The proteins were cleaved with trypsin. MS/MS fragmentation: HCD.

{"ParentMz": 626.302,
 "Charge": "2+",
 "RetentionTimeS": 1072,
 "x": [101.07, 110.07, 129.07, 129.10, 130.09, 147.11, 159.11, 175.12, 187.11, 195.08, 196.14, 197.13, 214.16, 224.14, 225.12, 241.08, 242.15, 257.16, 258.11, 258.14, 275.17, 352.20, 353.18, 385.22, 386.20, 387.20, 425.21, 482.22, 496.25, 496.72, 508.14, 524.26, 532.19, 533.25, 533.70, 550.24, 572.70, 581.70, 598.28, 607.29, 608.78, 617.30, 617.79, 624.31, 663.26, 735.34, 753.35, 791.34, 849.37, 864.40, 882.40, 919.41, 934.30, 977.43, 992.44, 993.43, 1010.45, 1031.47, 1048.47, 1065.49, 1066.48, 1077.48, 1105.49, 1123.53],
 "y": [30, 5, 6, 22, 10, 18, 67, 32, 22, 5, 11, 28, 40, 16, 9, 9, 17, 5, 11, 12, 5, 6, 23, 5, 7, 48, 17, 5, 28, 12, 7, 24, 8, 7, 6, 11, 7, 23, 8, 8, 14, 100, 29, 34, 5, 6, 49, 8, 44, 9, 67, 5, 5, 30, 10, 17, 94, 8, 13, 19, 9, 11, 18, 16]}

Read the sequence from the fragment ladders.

The precursor appears at m/z 626.302 with charge 2+; its neutral mass is 1250.589 Da.

y ions in order from the C-terminus, measured from water plus a proton (19.018):
y1 175.12: +156.10 = R
y3 425.21: +250.09 = a mass that would fit S + Y
y4 496.25: +71.04 = A
y5 624.31: +128.06 = Q
y6 753.35: +129.04 = E
y7 882.40: +129.05 = E
y8 1010.45: +128.05 = Q
y9 1123.53: +113.08 = L/I
The whole peptide (MH+) lies 128.07 above the last y ion, matching Q

In the b series, reading runs from the N-terminus and begins at a proton (1.007):
b2 242.15: +241.14 = a mass that would fit L/I + Q
b(n) 1077.48: +835.33 = an unresolved gap
(MH+ - H2O) less the final b ion: 156.11 = R

These steps get as far as QLQEEQA{250.09}R, leaving the gaps open. Read L as L or I.

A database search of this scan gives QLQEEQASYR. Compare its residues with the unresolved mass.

250.09: SY, 250.095 by calculation
Whole peptide: calculated 1250.589 Da, measured 1250.589.

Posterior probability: 99%
Labelled peaks: 101.07 a1; 175.12 y1; 214.16 a2; 224.14 b2-H2O; 225.12 b2-NH3; 242.15 b2; 258.11 internal-QE; 352.20 b3-H2O; 353.18 b3-NH3; 425.21 y3; 482.22 b4-NH3; 496.25 y4; 496.72 y8-H2O^2+; 607.29 y5-NH3; 617.30 parent-H2O^2+; 617.79 parent-NH3^2+; 624.31 y5; 735.34 y6-H2O; 753.35 y6; 882.40 y7; 992.44 y8-H2O; 993.43 y8-NH3; 1010.45 y8; 1077.48 b9; 1123.53 y9